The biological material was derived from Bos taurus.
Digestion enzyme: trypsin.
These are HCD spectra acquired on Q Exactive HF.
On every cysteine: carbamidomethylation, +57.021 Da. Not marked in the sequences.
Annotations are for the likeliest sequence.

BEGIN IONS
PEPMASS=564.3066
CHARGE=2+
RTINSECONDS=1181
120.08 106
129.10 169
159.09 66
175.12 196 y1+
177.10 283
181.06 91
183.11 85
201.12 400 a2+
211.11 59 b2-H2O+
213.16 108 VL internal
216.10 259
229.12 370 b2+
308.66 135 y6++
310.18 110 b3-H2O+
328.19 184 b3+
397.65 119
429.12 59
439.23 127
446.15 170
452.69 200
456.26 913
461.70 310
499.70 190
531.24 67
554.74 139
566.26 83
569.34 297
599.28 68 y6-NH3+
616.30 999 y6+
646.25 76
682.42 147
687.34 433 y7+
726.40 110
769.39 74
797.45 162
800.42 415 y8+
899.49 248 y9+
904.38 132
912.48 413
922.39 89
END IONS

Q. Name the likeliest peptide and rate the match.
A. EVVLAPGASER (very strong, 99%)
Probably co-isolated: SQDDIIPPSR, 2+, precursor 564.29. Ions: b2+ 216.10, b4+ 446.15, y4+ 456.26, y5+ 569.34, y6+ 682.42, y7+ 797.45, y8+ 912.48